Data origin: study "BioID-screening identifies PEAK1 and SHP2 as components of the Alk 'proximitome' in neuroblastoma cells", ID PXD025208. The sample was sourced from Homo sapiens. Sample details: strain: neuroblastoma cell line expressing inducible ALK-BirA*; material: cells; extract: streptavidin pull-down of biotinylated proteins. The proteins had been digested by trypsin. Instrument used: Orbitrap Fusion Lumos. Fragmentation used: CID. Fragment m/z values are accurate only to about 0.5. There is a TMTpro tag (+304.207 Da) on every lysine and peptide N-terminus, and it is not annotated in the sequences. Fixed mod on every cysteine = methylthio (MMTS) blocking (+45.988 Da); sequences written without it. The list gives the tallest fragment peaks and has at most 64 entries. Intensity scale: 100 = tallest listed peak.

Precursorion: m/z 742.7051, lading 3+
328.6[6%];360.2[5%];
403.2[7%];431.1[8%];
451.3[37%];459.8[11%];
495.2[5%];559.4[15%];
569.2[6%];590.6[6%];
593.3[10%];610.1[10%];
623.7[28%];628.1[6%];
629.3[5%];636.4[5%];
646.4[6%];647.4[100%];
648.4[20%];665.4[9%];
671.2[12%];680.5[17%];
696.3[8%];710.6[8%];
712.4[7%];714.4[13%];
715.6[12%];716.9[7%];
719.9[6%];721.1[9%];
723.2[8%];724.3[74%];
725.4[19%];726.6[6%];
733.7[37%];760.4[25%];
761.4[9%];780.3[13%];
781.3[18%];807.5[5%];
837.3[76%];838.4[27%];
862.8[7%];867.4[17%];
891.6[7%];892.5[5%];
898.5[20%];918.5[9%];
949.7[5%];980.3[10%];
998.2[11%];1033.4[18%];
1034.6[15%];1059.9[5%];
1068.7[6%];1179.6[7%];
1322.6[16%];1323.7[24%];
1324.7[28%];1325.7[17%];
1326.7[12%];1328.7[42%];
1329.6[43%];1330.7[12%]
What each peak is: y3 at 360.2 | y4 at 431.1 | y6 at 665.4 | y7 at 780.3 | y8 at 867.4 | y9 at 980.3 | b3++ at 328.6 | b4++ at 403.2 | b5 at 918.5 | b5++ at 459.8 | b7++ at 559.4 | b8++ at 623.7 | b9++ at 680.5 | b10++ at 724.3 | b11++ at 781.3 | b12++ at 862.8 | b13++ at 898.5 | b15++ at 998.2 | y6-H2O at 647.4 | y6-H2O iso1 at 648.4
Likeliest peptide: THLCIAQELSDYAAQGR (confidence 99%)
Elemental formula: C88[13C]7H153N25[15N]2O30S2
Theoretical neutral mass: 2225.0894 Da
Precursor mass error: +1.8 ppm
Intensity explained: 38%
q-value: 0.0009
Protein match: Tetratricopeptide repeat protein 28 (TTC28, Q96AY4)
Residues: 499-515
Protein's organism: Homo sapiens
Residues whose order the peaks leave open: T1-L3, A6-Q7, G16-R17